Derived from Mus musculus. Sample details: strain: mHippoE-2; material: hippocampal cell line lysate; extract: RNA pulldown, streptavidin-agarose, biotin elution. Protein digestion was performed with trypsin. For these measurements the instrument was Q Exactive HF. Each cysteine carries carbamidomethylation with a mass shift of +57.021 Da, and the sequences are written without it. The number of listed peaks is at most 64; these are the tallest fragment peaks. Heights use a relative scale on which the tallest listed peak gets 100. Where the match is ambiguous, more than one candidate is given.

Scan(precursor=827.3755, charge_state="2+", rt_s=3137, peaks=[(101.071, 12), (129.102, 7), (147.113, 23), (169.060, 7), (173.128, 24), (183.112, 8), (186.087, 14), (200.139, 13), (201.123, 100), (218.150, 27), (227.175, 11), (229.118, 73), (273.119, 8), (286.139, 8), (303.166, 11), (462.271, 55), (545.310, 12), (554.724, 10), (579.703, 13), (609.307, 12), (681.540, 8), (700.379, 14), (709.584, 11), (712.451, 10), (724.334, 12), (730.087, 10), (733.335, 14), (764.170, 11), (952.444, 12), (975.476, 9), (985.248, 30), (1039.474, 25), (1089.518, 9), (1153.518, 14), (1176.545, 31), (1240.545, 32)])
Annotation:
- 147.113: y1 +K
- 218.150: y2 +A
- 462.271: y4 +PF
- 609.307: y5 +M[Oxidation]
- 724.334: y6 +D
- 952.444: y8 +DL
- 1039.474: y9 +S
- 1153.518: y10 +N
- 1240.545: y11 +S
- 229.118: b2 +DL
- 286.139: b3 +G
- 129.102: y1-H2O
- 200.139: y2-H2O
- 545.310: y5-CH4SO
- 975.476: y9-CH4SO
- 1089.518: y10-CH4SO
- 1176.545: y11-CH4SO
- 201.123: a2
- 186.087: int. GQ
- 273.119: int. GQS
- 101.071: immonium Q
Candidates:
- DLGQSNSDLDM[Oxidation]PFAK	99%
PTMs: oxidation on M11 | Backbone bonds with an ion: 11 of 14 | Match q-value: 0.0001 | Source protein: Liprin-beta-1 (Ppfibp1, Q8C8U0) | Protein positions: 591-605 | Stretches of unproven order: D1-L2, D8-L9, P12-F13